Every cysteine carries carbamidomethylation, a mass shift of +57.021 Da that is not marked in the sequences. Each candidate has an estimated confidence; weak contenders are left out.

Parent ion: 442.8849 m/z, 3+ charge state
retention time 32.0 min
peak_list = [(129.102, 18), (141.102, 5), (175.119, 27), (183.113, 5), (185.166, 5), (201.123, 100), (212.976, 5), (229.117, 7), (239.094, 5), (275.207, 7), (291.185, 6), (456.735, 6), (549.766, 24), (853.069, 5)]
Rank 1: DLADDTDRLHR (confidence 0.90)
Modifications: none
Monoisotopic mass: 1325.6324 Da
Precursor error: +0.4 ppm
Explained intensity: 76%
Backbone bonds with an ion: 4 of 10
Precursor neutral mass: 1325.633 Da
Stretches of unproven order: D1-L2, A3-D4, D5-D7, R8-H10
Peak identities: a2+ = 201.123; y1+ = 175.119; y9++ = 549.766; b2+ = 229.117; y4++ = 291.185; y7++ = 456.735

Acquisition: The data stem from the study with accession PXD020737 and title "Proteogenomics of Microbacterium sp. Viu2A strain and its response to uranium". Material from Microbacterium sp. was analysed. Sample details: strain: Viu2A. Digestion enzyme: trypsin. Mass spectrometer used: Q Exactive HF.